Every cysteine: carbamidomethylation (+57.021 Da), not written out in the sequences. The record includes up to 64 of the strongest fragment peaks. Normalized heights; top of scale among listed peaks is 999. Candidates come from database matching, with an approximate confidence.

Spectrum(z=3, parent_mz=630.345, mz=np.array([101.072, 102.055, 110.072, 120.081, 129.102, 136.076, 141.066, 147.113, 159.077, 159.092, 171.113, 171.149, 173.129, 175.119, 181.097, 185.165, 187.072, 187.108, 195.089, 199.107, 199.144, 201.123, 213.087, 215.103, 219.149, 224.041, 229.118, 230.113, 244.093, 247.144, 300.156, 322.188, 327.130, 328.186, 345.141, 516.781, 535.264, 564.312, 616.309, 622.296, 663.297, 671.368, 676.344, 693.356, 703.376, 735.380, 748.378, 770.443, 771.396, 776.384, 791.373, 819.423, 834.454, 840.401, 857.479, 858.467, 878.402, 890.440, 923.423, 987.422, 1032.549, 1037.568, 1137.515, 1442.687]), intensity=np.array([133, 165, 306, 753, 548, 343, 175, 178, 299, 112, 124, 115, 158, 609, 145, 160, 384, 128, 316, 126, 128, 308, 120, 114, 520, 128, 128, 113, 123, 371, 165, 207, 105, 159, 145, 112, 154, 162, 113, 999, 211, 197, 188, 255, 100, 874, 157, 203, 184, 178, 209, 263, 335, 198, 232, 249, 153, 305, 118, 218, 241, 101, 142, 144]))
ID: KITNVDVSPTVISQMTR
Posterior probability: 99%
Molecular formula: C80H141N23O27S
Intensity explained: 28%
Protein match: Methyltransferase domain-containing protein (Tb07.21H15.580, Q57XQ9)
Protein positions: 68-84
Peak assignments: immonium Q = 101.072, y1 = 175.119, y9^2 = 516.781, y4 = 535.264, y5 = 622.296, b6 = 671.368, y6 = 735.380, b7 = 770.443, y7 = 834.454, b8 = 857.479, y9 = 1032.549, b10-18 = 1037.568

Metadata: In terms of species, the sample is from Trypanosoma brucei. Conditions of this sample: material: cells; time: bloodstream form. Proteolytic enzyme: trypsin. The experiment used Q Exactive as its mass spectrometer. Fragment peaks have been charge-reduced to 1+ wherever their charge could be determined.